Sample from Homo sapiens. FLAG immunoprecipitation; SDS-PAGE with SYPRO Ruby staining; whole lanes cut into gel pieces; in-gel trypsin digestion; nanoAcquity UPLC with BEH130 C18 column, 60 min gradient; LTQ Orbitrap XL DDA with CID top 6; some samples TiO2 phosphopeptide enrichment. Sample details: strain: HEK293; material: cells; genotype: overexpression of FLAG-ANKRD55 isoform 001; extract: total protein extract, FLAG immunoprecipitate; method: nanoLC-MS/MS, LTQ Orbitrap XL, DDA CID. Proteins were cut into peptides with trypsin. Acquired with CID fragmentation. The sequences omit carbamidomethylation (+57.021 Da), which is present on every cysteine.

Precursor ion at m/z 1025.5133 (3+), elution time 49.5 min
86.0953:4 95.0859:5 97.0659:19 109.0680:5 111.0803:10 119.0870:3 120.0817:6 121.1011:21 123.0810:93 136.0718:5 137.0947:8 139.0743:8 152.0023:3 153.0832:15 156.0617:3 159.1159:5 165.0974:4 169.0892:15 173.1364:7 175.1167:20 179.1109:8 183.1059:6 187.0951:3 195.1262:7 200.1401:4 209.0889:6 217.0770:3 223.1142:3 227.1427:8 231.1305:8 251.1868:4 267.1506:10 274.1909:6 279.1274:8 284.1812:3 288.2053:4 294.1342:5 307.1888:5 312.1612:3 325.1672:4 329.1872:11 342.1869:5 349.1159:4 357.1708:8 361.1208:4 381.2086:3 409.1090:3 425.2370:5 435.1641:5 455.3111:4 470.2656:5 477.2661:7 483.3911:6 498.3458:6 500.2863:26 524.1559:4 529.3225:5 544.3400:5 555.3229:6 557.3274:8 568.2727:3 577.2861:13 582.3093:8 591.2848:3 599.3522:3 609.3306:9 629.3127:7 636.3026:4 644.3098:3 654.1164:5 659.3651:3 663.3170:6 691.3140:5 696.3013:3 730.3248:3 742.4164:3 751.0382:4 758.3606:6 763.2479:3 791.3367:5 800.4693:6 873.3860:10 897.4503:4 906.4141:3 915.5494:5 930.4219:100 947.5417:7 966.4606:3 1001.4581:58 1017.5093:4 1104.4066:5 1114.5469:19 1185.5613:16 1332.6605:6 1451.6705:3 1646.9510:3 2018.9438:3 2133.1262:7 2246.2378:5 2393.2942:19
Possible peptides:
1. TQALM[Oxidation]LHIDSFIENLFALAGDEEPEVR, 0.90
Modified residues: oxidation on M5
Formula: C136H212N34O45S
Theoretical neutral mass: 3073.5067 Da
Intensity explained: 32%
Bonds covered: 10 of 26
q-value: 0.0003
From protein: Transportin-1 (TNPO1, Q92973)
Position in protein: 214-240
Taxon: Homo sapiens
Order taken from the database: T1-L15, P24-E25
Annotation: 930.4219 is y8, 1001.4581 is y9, 500.2863 is y4, 175.1167 is y1, 1114.5469 is y10, 1185.5613 is y11, 873.3860 is y7, 120.0817 is imm F, 274.1909 is y2, 1332.6605 is y12, 758.3606 is y6, 470.2656 is IENL internal, 86.0953 is imm L/I, 966.4606 is y17-NH3++, 2018.9438 is y18-NH3